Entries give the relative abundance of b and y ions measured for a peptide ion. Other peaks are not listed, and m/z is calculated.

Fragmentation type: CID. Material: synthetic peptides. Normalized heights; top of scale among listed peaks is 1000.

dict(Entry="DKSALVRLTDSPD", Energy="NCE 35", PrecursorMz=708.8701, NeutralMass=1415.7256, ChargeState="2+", ms2={231.10: (500, "y2"), 244.13: (120, "b2"), 318.13: (430, "y3"), 331.16: (70, "b3"), 385.73: (10, "b7(2+)"), 402.20: (80, "b4"), 433.16: (50, "y4"), 442.27: (20, "b8(2+)"), 492.80: (60, "b9(2+)"), 508.27: (20, "y9(2+)"), 515.28: (180, "b5"), 534.20: (60, "y5"), 550.31: (230, "b10(2+)"), 587.31: (30, "y11(2+)"), 593.82: (290, "b11(2+)"), 614.35: (270, "b6"), 642.35: (440, "b12(2+)"), 647.29: (160, "y6"), 651.36: (570, "y12(2+)"), 770.45: (290, "b7"), 803.39: (750, "y7"), 883.54: (290, "b8"), 902.46: (780, "y8"), 984.58: (450, "b9"), 1015.54: (440, "y9"), 1086.58: (470, "y10"), 1099.61: (1000, "b10"), 1173.61: (940, "y11"), 1186.64: (820, "b11")})

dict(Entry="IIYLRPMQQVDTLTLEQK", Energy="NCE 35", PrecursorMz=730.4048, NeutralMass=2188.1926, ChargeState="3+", ms2={227.18: (30, "b2"), 390.24: (20, "b3"), 404.21: (20, "y3"), 517.30: (30, "y4"), 572.32: (100, "b9(2+)"), 618.35: (70, "y5"), 621.85: (140, "b10(2+)"), 659.42: (60, "b5"), 679.37: (40, "b11(2+)"), 765.90: (70, "y13(2+)"), 786.43: (40, "b13(2+)"), 832.48: (40, "y7"), 836.96: (60, "b14(2+)"), 843.95: (90, "y14(2+)"), 893.50: (50, "b15(2+)"), 900.49: (100, "y15(2+)"), 947.50: (130, "y8"), 958.02: (30, "b16(2+)"), 982.02: (1000, "y16(2+)"), 1015.58: (20, "b8"), 1022.05: (30, "b17(2+)"), 1038.56: (30, "y17(2+)"), 1046.57: (30, "y9"), 1143.63: (10, "b9")})

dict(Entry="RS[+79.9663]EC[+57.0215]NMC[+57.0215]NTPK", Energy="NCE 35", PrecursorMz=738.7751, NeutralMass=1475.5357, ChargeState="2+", ms2={244.17: (1000, "y2"), 324.11: (310, "b2"), 345.21: (390, "y3"), 364.12: (40, "b5(2+)"), 432.69: (20, "y7(2+)"), 453.15: (60, "b3"), 459.26: (110, "y4"), 509.65: (90, "b7(2+)"), 566.67: (120, "b8(2+)"), 577.23: (30, "y9(2+)"), 613.18: (230, "b4"), 617.20: (320, "b9(2+)"), 619.29: (660, "y5"), 660.72: (120, "y10(2+)"), 665.72: (30, "b10(2+)"), 727.22: (570, "b5"), 750.33: (470, "y6"), 858.26: (200, "b6"), 864.37: (260, "y7"), 1018.29: (370, "b7"), 1024.40: (590, "y8"), 1132.34: (620, "b8"), 1153.44: (910, "y9"), 1233.38: (520, "b9"), 1320.44: (100, "y10"), 1330.44: (210, "b10")})

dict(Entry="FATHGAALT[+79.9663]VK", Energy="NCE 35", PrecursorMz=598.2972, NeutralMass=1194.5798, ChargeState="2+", ms2={219.11: (20, "b2"), 246.18: (160, "y2"), 320.16: (50, "b3"), 328.66: (20, "b7(2+)"), 341.68: (10, "y6(2+)"), 385.20: (20, "b8(2+)"), 427.20: (90, "y3"), 438.72: (130, "y8(2+)"), 457.22: (160, "b4"), 475.71: (120, "b9(2+)"), 489.24: (400, "y9(2+)"), 514.24: (110, "b5"), 524.76: (60, "y10(2+)"), 540.28: (1000, "y4"), 585.28: (100, "b6"), 611.32: (40, "y5"), 656.32: (80, "b7"), 682.35: (50, "y6"), 739.38: (240, "y7"), 769.40: (180, "b8"), 876.43: (70, "y8"), 950.41: (50, "b9"), 977.48: (20, "y9"), 1048.52: (30, "y10"), 1049.48: (130, "b10")})

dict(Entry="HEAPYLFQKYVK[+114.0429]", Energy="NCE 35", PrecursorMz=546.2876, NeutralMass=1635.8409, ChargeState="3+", ms2={218.10: (20, "b4(2+)"), 261.16: (400, "y1"), 262.15: (50, "y3(2+)"), 267.11: (30, "b2"), 299.63: (30, "b5(2+)"), 326.19: (20, "y4(2+)"), 338.15: (60, "b3"), 356.18: (90, "b6(2+)"), 360.22: (80, "y2"), 390.22: (90, "y5(2+)"), 429.71: (80, "b7(2+)"), 435.20: (80, "b4"), 463.76: (290, "y6(2+)"), 493.74: (160, "b8(2+)"), 520.30: (760, "y7(2+)"), 523.29: (130, "y3"), 557.79: (30, "b9(2+)"), 598.26: (310, "b5"), 601.83: (40, "y8(2+)"), 639.32: (250, "b10(2+)"), 650.36: (90, "y9(2+)"), 651.38: (220, "y4"), 685.88: (70, "y10(2+)"), 688.85: (1000, "b11(2+)"), 711.35: (570, "b6"), 750.40: (50, "y11(2+)"), 779.44: (260, "y5"), 858.41: (110, "b7"), 926.51: (130, "y6"), 986.47: (70, "b8"), 1039.59: (20, "y7"), 1114.57: (10, "b9")})

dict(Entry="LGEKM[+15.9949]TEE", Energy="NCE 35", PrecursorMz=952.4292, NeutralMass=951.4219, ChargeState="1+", ms2={300.16: (20, "b3"), 428.25: (80, "b4"), 525.19: (60, "y4"), 575.29: (180, "b5"), 653.28: (140, "y5"), 676.33: (170, "b6"), 782.32: (60, "y6"), 805.38: (1000, "b7"), 839.35: (30, "y7")})

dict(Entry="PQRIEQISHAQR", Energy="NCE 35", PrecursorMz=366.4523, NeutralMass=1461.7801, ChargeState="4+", ms2={175.12: (50, "y1"), 187.61: (30, "y3(2+)"), 191.61: (20, "b3(2+)"), 226.12: (40, "b2"), 248.16: (20, "b4(2+)"), 256.14: (120, "y4(2+)"), 280.49: (20, "y7(3+)"), 299.66: (70, "y5(2+)"), 303.18: (150, "y2"), 312.68: (80, "b5(2+)"), 356.20: (60, "y6(2+)"), 374.21: (400, "y3"), 376.71: (90, "b6(2+)"), 382.22: (20, "b3"), 387.54: (30, "b10(3+)"), 413.23: (230, "y10(3+)"), 420.23: (50, "y7(2+)"), 430.23: (30, "b11(3+)"), 433.25: (70, "b7(2+)"), 455.92: (1000, "y11(3+)"), 476.76: (80, "b8(2+)"), 484.75: (30, "y8(2+)"), 511.27: (110, "y4"), 541.29: (20, "y9(2+)"), 545.29: (50, "b9(2+)"), 580.81: (20, "b10(2+)"), 598.31: (70, "y5"), 624.35: (20, "b5"), 752.40: (20, "b6"), 839.45: (10, "y7")})

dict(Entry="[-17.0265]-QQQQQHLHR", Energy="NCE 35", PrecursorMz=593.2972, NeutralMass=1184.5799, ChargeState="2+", ms2={175.12: (210, "y1"), 240.10: (200, "b2"), 312.18: (840, "y2"), 368.16: (330, "b3"), 409.72: (40, "y6(2+)"), 425.26: (740, "y3"), 473.75: (60, "y7(2+)"), 496.22: (220, "b4"), 506.24: (30, "b8(2+)"), 562.32: (1000, "y4"), 624.27: (150, "b5"), 690.38: (460, "y5"), 761.33: (720, "b6"), 818.44: (200, "y6"), 874.42: (810, "b7"), 946.50: (20, "y7"), 1011.48: (680, "b8")})

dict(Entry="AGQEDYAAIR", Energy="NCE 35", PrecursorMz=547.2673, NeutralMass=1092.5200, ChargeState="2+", ms2={175.12: (210, "y1"), 257.12: (190, "b3"), 288.20: (400, "y2"), 297.17: (30, "y5(2+)"), 359.24: (700, "y3"), 386.17: (300, "b4"), 430.28: (750, "y4"), 483.24: (710, "y8(2+)"), 501.19: (330, "b5"), 511.75: (270, "y9(2+)"), 593.34: (620, "y5"), 664.26: (210, "b6"), 708.37: (870, "y6"), 735.29: (240, "b7"), 806.33: (250, "b8"), 837.41: (1000, "y7"), 919.42: (270, "b9"), 965.47: (20, "y8")})

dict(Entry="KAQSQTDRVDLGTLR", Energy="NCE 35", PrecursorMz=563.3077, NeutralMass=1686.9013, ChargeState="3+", ms2={175.12: (30, "y1"), 195.13: (10, "y3(2+)"), 200.14: (20, "b2"), 272.15: (30, "b5(2+)"), 328.20: (10, "b3"), 415.23: (10, "b4"), 446.27: (70, "y4"), 458.24: (60, "b8(2+)"), 465.28: (240, "y8(2+)"), 507.77: (20, "b9(2+)"), 522.79: (50, "y9(2+)"), 543.29: (60, "b5"), 559.36: (20, "y5"), 573.32: (80, "y10(2+)"), 621.83: (30, "b11(2+)"), 637.35: (70, "y11(2+)"), 650.34: (20, "b12(2+)"), 674.38: (60, "y6"), 680.86: (300, "y12(2+)"), 700.86: (40, "b13(2+)"), 744.89: (340, "y13(2+)"), 757.40: (70, "b14(2+)"), 759.36: (90, "b7"), 773.45: (40, "y7"), 780.41: (1000, "y14(2+)"), 929.55: (20, "y8")})

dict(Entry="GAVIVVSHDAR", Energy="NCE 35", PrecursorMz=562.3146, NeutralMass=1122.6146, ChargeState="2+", ms2={175.12: (20, "y1"), 228.13: (240, "b3"), 246.16: (610, "y2"), 293.14: (10, "y5(2+)"), 341.22: (220, "b4"), 342.67: (60, "y6(2+)"), 361.18: (70, "y3"), 392.21: (110, "y7(2+)"), 439.74: (10, "b9(2+)"), 440.29: (250, "b5"), 448.75: (330, "y8(2+)"), 498.24: (340, "y4"), 533.80: (20, "y10(2+)"), 539.36: (110, "b6"), 585.27: (630, "y5"), 626.39: (50, "b7"), 684.34: (930, "y6"), 763.45: (40, "b8"), 783.41: (720, "y7"), 878.47: (1000, "b9"), 896.49: (180, "y8"), 949.51: (40, "b10")})

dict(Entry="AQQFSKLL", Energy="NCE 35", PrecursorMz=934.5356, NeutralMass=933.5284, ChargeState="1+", ms2={328.16: (40, "b3"), 373.28: (20, "y3"), 460.31: (30, "y4"), 475.23: (90, "b4"), 562.26: (140, "b5"), 607.38: (50, "y5"), 690.36: (150, "b6"), 735.44: (30, "y6"), 803.44: (1000, "b7"), 863.50: (10, "y7")})